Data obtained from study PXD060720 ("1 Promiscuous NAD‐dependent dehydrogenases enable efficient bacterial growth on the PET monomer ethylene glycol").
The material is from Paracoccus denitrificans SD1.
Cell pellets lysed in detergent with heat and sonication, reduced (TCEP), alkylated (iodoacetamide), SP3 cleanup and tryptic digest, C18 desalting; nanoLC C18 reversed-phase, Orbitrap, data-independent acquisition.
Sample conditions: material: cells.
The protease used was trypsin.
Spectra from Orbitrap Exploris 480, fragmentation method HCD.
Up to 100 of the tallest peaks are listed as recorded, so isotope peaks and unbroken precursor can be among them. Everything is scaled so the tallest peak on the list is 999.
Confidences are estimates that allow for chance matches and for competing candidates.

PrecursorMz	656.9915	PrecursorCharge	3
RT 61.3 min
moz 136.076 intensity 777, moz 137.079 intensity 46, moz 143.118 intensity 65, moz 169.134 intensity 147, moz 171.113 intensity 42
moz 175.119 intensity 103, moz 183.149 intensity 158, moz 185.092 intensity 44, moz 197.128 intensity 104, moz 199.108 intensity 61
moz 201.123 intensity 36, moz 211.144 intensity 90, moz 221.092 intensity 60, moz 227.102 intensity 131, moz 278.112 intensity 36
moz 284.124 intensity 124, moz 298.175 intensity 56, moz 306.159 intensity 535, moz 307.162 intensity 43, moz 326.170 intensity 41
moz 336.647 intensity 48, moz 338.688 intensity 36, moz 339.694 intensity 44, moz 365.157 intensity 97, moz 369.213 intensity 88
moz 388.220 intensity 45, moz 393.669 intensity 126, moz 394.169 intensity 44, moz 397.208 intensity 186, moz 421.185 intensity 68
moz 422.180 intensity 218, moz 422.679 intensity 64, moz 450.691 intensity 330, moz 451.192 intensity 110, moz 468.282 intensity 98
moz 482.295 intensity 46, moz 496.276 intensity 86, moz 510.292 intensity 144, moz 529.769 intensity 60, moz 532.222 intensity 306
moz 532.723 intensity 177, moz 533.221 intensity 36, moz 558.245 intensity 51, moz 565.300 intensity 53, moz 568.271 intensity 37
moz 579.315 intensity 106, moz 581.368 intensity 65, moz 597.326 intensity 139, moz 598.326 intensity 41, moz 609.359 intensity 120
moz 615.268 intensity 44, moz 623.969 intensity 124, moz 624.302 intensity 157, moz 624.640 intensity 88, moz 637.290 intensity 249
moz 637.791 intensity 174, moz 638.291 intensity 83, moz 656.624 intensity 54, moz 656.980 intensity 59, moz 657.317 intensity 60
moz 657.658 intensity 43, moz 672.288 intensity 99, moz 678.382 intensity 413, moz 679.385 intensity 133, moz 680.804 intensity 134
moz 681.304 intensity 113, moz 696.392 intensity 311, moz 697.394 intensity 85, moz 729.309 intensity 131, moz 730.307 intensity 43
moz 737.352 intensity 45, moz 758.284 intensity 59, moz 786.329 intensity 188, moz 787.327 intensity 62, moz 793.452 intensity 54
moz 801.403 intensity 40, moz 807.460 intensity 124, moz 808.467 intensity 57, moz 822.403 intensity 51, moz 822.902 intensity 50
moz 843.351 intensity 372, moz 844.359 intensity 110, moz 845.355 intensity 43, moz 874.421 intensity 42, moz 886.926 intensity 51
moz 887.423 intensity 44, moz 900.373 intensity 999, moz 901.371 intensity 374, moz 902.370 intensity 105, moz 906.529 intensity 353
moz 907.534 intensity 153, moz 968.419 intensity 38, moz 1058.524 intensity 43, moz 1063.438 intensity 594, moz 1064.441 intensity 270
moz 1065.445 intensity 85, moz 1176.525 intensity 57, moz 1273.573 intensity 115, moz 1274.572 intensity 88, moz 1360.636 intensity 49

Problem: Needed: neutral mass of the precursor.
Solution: Using (m/z − 1.00728) × 3, the mass is 1967.953 Da.

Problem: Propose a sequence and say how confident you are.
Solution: VPEGLLSPIYGGGGGGHDMR
How sure: 0.99

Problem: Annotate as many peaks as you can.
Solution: 175.12 [y1], 306.16 [y2], 421.19 [y3], 558.25 [y4], 615.27 [y5], 672.29 [y6], 336.65 [y6^2], 729.31 [y7], 365.16 [y7^2], 786.33 [y8], 393.67 [y8^2], 843.35 [y9], 422.18 [y9^2], 900.37 [y10], 450.69 [y10^2], 1063.44 [y11], 532.22 [y11^2], 1176.53 [y12], 1273.57 [y13], 637.29 [y13^2], 680.80 [y14^2], 737.35 [y15^2], 822.40 [y17^2], 886.93 [y18^2], 623.97 [y19^3], 197.13 [b2], 326.17 [b3], 496.28 [b5], 609.36 [b6], 696.39 [b7], 793.45 [b8], 906.53 [b9], 678.38 [b7-H2O], 169.13 [a2], 298.18 [a3], 468.28 [a5], 581.37 [a6], 143.12 [internal GL-CO], 171.11 [internal GL], 183.15 [internal PI-CO], 185.09 [internal SP], 199.11 [internal PE-CO], 201.12 [internal LS], 211.14 [internal PI], 221.09 [internal YG], 227.10 [internal PE], 278.11 [internal YGG], 284.12 [internal PEG], 397.21 [internal PEGL], 510.29 [internal PEGLL], 597.33 [internal PEGLLS], 136.08 [imm Y], 137.08 [imm Y M+1], 307.16 [y2 M+1], 394.17 [y8^2 M+1], 422.68 [y9^2 M+1], 451.19 [y10^2 M+1], 532.72 [y11^2 M+1], 533.22 [y11^2 M+2], 598.33 [internal PEGLLS M+1], 624.30 [y19^3 M+1], 624.64 [y19^3 M+2], 637.79 [y13^2 M+1], 638.29 [y13^2 M+2], 679.39 [b7-H2O M+1], 681.30 [y14^2 M+1], 697.39 [b7 M+1], 730.31 [y7 M+1], 787.33 [y8 M+1], 822.90 [y17^2 M+1], 844.36 [y9 M+1], 887.42 [y18^2 M+1], 901.37 [y10 M+1], 902.37 [y10 M+2], 907.53 [b9 M+1], 1064.44 [y11 M+1], 1065.45 [y11 M+2], 1274.57 [y13 M+1]